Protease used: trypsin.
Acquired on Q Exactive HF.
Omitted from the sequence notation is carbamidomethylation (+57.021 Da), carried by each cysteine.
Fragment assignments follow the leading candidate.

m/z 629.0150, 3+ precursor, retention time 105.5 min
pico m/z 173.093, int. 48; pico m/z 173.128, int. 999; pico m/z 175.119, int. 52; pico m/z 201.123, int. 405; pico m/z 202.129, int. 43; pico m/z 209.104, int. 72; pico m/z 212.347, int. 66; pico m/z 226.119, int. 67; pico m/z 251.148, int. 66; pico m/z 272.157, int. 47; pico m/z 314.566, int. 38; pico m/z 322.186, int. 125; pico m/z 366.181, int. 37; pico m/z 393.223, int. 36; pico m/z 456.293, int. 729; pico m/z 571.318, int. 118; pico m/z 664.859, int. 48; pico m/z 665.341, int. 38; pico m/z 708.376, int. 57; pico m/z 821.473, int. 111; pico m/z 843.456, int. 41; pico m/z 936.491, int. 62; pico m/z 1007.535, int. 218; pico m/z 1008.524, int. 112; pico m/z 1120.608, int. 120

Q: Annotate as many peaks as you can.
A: y1 175.119, y4 456.293, y5 571.318, y6 708.376, y7 821.473, y8 936.491, y9 1007.535, y10 1120.608, y12^2 664.859, b2 201.123, b3 272.157, a2 173.128, int. AT 173.093, int. AH 209.104, int. HL 251.148, int. IAH 322.186, int. AIAH 393.223

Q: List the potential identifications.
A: {"SLATAIAHLADIHDPLAR": 0.99}